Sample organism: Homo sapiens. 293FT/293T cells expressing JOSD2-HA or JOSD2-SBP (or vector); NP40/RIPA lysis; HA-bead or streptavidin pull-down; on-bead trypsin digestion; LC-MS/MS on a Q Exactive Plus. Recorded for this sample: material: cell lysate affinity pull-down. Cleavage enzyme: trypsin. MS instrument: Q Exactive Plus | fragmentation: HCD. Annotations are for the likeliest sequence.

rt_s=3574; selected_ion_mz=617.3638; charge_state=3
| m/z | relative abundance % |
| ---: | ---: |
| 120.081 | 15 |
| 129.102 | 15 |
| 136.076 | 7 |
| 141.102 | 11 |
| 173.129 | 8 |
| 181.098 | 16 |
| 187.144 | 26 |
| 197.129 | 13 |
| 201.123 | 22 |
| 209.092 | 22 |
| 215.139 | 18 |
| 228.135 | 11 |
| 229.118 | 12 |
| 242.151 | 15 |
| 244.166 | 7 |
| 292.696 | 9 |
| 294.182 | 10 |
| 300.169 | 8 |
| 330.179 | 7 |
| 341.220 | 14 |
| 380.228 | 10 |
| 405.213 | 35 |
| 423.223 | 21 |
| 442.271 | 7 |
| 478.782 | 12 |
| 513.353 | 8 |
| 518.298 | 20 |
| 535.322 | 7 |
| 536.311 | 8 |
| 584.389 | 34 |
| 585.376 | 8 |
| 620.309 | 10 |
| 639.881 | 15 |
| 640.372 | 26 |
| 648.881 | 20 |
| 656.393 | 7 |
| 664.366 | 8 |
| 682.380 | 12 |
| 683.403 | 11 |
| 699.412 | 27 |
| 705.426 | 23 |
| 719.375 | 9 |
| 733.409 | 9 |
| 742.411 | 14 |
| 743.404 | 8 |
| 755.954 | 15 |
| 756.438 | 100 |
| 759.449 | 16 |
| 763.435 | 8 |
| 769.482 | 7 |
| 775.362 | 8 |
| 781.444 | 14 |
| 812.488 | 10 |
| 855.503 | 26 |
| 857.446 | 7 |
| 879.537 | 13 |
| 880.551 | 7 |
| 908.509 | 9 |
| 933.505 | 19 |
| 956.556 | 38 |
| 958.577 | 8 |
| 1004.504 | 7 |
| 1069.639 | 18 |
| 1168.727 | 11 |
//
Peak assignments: 129.102 y1-H2O; 173.129 int TV-CO; 187.144 int LT-CO; 197.129 int LT-H2O; 201.123 int TV; 209.092 b2-H2O; 215.139 int LT; 228.135 int QV; 242.151 int IQ; 244.166 y2; 292.696 y5^2; 341.220 int IQV; 423.223 b4-H2O; 442.271 int TIQV; 478.782 y9^2; 513.353 y4; 535.322 y10^2; 536.311 b5-H2O; 584.389 y5; 639.881 y12-H2O^2; 640.372 y12-NH3^2; 648.881 y12^2; 664.366 b6-H2O; 682.380 b6; 699.412 y6; 705.426 y13^2; 755.954 y14^2; 756.438 y7; 763.435 b7-H2O; 781.444 b7; 812.488 y15^2; 855.503 y8; 956.556 y9; 1069.639 y10; 1168.727 y11
Assignment: EPLTIQVLTVGN(deam)ALRPK
Estimated confidence: 99%
PTMs: deamidation on N12
Elemental formula: C83H144N22O25
Calculated monoisotopic mass: 1849.0673 Da
Mass error: +1.2 ppm
Intensity explained: 66%
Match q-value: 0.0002